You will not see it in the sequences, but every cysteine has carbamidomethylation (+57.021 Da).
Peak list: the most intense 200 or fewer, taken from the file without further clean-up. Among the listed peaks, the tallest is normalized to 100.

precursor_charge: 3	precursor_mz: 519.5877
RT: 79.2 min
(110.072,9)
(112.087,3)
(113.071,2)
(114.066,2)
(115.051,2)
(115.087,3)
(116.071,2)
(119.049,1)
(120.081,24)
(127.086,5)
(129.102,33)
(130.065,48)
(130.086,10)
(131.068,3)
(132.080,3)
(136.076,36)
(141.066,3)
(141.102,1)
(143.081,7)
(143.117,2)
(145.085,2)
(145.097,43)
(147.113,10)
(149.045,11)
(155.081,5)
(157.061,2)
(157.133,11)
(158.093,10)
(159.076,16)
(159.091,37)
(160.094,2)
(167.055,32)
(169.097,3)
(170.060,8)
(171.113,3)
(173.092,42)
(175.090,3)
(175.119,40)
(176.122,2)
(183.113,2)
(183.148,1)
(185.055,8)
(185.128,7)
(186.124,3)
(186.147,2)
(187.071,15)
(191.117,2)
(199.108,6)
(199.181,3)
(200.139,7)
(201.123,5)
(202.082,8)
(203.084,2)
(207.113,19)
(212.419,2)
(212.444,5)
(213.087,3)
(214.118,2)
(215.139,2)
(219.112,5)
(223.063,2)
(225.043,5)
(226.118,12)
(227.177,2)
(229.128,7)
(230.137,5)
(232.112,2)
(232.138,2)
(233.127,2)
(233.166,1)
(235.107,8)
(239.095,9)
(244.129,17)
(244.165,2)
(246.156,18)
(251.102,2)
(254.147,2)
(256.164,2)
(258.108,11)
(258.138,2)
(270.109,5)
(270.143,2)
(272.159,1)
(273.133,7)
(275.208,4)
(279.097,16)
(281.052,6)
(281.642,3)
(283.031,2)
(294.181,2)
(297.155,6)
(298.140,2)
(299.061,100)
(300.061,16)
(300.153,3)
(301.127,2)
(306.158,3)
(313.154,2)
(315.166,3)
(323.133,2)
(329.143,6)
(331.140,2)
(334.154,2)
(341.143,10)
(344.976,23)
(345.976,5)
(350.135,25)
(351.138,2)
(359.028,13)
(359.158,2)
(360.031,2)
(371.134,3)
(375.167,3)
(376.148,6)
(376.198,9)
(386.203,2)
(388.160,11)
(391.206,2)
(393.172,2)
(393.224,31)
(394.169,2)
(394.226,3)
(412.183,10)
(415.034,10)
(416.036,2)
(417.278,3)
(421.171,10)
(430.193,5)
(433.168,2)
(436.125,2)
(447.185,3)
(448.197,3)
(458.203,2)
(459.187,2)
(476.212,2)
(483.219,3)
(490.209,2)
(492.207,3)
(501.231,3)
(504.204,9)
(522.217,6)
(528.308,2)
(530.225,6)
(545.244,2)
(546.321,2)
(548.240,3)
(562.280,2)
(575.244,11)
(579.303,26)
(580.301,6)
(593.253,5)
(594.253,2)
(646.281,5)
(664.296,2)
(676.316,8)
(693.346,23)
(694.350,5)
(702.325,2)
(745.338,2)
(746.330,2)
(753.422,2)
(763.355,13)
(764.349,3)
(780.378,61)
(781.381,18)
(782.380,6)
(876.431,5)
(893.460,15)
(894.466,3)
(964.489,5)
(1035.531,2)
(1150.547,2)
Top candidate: TAAYDAAISNWFAR
Confidence: confident, 99%
Not ruled out: none
Calculated mass: 1555.7419 Da
Precursor error: -0.4 ppm
Cleavages seen: 11 of 13
Source protein: Bifunctional purine biosynthesis protein PurH (purH, A0A1I7NTW7)
Residues: 183-196
Stretches of unproven order: T1-A2, Y4-D5
What each peak is:
| m/z | ion |
|---|---|
| 780.378 | y6 |
| 145.097 | a2 |
| 173.092 | b2 |
| 175.119 | y1 |
| 159.091 | imm W |
| 136.076 | imm Y |
| 393.224 | y3 |
| 579.303 | y4 |
| 350.135 | internal AYD |
| 120.081 | imm F |
| 693.346 | y5 |
| 207.113 | internal AY-CO |
| 246.156 | y2 |
| 781.381 | y6 isotope |
| 244.129 | b3 |
| 279.097 | internal YD |
| 159.076 | internal DA-CO |
| 187.071 | internal DA |
| 893.460 | y7 |
| 763.355 | y6-NH3 |
| 226.118 | b3-H2O |
| 258.108 | internal DAA |
| 575.244 | b6-H2O |
| 388.160 | internal SNW |
| 157.133 | internal AI-CO |
| 421.171 | internal AAYD |
| 158.093 | y1-NH3 |
| 376.198 | y3-NH3 |
| 504.204 | b5-H2O |
| 202.082 | internal SN |
| 676.316 | y5-NH3 |
| 235.107 | internal AY |
| 229.128 | y2-NH3 |
| 185.128 | internal AI |
| 143.081 | internal AA |
| 273.133 | internal NW-CO |
| 580.301 | y4 isotope |
| 297.155 | internal ISN-H2O |
| 782.380 | y6 2nd isotope |
| 522.217 | b5 |
| 694.350 | y5 isotope |
| 876.431 | y7-NH3 |
| 219.112 | internal FA |
| 201.123 | internal IS |
| 646.281 | b7-H2O |
| 593.253 | b6 |
| 155.081 | b2-H2O |
| 315.166 | internal ISN |
| 894.466 | y7 isotope |
| 448.197 | internal NWF |
| 394.226 | y3 isotope |
| 115.087 | internal AA-CO |
| 112.087 | imm R-NH3 |
| 281.642 | y4-NH3++ |
| 306.158 | internal WF-CO |
| 183.113 | internal IS-H2O |
| 664.296 | b7 |
| 160.094 | imm W isotope |
| 562.280 | y4-NH3 |
| 191.117 | internal FA-CO |
| 254.147 | internal AIS-H2O |
| 256.164 | internal AAI |
| 334.154 | internal WF |
| 203.084 | internal SN isotope |
| 251.102 | internal YD-CO |
| 1035.531 | y9 |
| 594.253 | b6 isotope |
| 301.127 | internal NW |
| 386.203 | internal AISN |
| 176.122 | y1 isotope |
| 351.138 | internal AYD isotope |
| 272.159 | internal AIS |

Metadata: The specimen is from Hyphomicrobium sp. MC8b. Conditions of this sample: strain: MC8b; material: cells; medium: mineral minimal medium; time: exponential phase; genome: PRJEB40967. Proteins were proteolysed with trypsin. Analysis was carried out on Q Exactive HF.